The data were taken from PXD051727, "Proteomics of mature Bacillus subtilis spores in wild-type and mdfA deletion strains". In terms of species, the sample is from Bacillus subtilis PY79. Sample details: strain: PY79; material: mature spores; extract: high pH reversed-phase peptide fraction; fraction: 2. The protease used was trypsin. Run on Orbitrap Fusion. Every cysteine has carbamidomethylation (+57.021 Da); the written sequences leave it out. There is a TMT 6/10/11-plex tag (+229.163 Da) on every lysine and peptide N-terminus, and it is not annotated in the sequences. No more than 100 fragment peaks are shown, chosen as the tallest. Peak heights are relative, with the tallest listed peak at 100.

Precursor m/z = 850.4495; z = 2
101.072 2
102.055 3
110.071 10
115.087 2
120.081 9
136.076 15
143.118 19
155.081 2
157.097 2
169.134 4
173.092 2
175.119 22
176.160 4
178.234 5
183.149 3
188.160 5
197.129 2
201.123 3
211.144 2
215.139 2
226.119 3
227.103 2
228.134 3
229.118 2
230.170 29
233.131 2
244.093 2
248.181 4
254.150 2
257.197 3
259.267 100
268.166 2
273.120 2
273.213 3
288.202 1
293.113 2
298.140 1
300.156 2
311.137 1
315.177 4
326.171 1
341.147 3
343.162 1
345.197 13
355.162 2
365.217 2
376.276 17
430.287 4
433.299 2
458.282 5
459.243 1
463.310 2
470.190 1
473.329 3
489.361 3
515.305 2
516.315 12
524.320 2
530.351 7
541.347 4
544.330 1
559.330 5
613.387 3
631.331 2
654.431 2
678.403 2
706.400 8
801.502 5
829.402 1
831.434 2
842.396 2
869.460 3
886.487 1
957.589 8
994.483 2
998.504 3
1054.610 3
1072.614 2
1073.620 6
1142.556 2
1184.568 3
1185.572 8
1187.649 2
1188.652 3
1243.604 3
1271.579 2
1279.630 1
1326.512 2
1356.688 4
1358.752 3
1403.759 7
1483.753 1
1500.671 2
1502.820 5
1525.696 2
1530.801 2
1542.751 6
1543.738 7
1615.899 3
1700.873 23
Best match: DLTFYEADLLDR
Estimated confidence: 90%
PTMs: only the fixed ones; Molecular formula: C74[13C]4H119N16[15N]O25; Theoretical neutral mass: 1698.8668 Da; Intensity explained: 27%; Backbone bonds with an ion: 8 of 11; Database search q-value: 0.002; Observed mass: 1698.884 Da; Order not shown by the fragments: A7-D8, L9-D11
Marked peaks:
- imm E, 102.055
- imm F, 120.081
- imm Y, 136.076
- y(1), 175.119
- cleaved tag, 230.170
- y(2)-17, 273.120
- int. ADL, 300.156
- b(1), 345.197
- a(2), 430.287
- b(2), 458.282
- y(4), 516.315
- b(3), 559.330
- a(4), 678.403
- b(4), 706.400
- b(5), 869.460
- y(8), 994.483
- b(6), 998.504
- b(8), 1184.568